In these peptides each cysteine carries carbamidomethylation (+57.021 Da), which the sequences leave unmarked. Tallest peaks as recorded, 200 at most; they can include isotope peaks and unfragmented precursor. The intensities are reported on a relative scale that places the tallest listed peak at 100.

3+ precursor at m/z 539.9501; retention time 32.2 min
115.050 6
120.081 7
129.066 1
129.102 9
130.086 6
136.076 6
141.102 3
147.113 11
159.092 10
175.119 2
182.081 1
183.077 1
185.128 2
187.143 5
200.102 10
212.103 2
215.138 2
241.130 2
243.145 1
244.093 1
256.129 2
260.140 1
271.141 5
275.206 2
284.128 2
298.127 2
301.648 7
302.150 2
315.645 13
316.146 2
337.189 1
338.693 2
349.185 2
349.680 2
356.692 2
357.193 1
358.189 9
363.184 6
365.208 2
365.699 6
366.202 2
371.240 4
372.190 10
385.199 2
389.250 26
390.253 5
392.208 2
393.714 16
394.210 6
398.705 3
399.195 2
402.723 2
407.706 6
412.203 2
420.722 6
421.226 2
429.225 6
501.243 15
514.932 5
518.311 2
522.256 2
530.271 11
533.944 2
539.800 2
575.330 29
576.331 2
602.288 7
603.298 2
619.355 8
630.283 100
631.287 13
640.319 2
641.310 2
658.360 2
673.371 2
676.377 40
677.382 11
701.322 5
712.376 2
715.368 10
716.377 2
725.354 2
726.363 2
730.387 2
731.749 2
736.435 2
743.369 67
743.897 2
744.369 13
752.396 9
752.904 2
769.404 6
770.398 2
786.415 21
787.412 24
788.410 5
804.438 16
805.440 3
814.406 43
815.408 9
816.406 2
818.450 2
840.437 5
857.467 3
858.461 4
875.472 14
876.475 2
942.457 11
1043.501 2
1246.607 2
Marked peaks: {"147.113": "y1+", "389.250": "y2+", "575.330": "y3+", "676.377": "y4+", "338.693": "y4++", "804.438": "y5+", "402.723": "y5++", "875.472": "y6+", "501.243": "b4+", "630.283": "b5+", "315.645": "b5++", "743.369": "b6+", "372.190": "b6++", "814.406": "b7+", "407.706": "b7++", "942.457": "b8+", "522.256": "b9++", "129.102": "y1-H2O+", "130.086": "y1-NH3+", "371.240": "y2-H2O+", "658.360": "y4-H2O+", "787.412": "y5-NH3+", "393.714": "y5-H2O++", "394.210": "y5-NH3++", "857.467": "y6-H2O+", "241.130": "b2-NH3+", "725.354": "b6-H2O+", "363.184": "b6-H2O++", "398.705": "b7-H2O++", "399.195": "b7-NH3++", "602.288": "a5+", "715.368": "a6+", "786.415": "a7+", "533.944": "precursor-H2O+++", "185.128": "internal LA", "200.102": "internal AQ", "244.093": "internal NE", "429.225": "internal WK[GG]", "530.271": "internal TWK[GG]", "159.092": "immonium W", "316.146": "b5++ isotope", "390.253": "y2+ isotope", "576.331": "y3+ isotope", "631.287": "b5+ isotope", "677.382": "y4+ isotope", "716.377": "a6+ isotope", "726.363": "b6-H2O+ isotope", "744.369": "b6+ isotope", "788.410": "y5-NH3+ isotope", "805.440": "y5+ isotope", "815.408": "b7+ isotope", "816.406": "b7+ 2nd isotope", "876.475": "y6+ isotope"}
Proposed sequence: TRNEELAQTWK[GG]K
Certainty: 0.99
Chemical formula: C69H112N22O23
Theoretical neutral mass: 1616.8271 Da
Precursor mass error: +0.9 ppm
Share of listed intensity explained: 78%
Cleavages seen: 8 of 11
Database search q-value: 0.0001
Source protein: Nuclear protein localization protein 4 homolog (Nploc4, P60670)
Protein's organism: Mus musculus
Precursor neutral mass: 1616.828 Da
Order taken from the database: T1-E4

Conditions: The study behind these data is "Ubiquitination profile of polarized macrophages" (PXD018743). Material from Mus musculus was analysed. Recorded for this sample: material: macrophages; treatment: interleukin-4; extract: K-ε-GG ubiquitin remnant peptide enrichment. The peptides come from proteins digested with trypsin. MS2 spectra: HCD, acquired on Q Exactive.